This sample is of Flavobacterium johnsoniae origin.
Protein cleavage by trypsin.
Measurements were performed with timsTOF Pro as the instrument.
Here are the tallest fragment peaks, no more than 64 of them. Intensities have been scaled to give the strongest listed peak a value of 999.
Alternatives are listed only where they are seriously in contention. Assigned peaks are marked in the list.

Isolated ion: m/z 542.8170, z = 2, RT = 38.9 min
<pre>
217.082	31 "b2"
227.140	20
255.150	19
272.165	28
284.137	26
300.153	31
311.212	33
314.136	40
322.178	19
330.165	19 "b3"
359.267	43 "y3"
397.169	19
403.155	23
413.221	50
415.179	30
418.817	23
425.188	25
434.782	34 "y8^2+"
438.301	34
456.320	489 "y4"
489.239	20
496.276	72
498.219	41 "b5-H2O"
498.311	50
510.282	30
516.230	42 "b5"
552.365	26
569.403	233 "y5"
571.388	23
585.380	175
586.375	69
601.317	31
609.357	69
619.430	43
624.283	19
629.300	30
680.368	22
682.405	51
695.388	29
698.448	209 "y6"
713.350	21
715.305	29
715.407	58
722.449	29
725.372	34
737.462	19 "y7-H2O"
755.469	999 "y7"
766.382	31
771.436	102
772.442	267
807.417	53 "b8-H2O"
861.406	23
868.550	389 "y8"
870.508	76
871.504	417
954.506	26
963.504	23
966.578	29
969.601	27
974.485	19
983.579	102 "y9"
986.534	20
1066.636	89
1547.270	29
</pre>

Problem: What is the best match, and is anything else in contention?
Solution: TDIGEIPVLK (confidence 99%)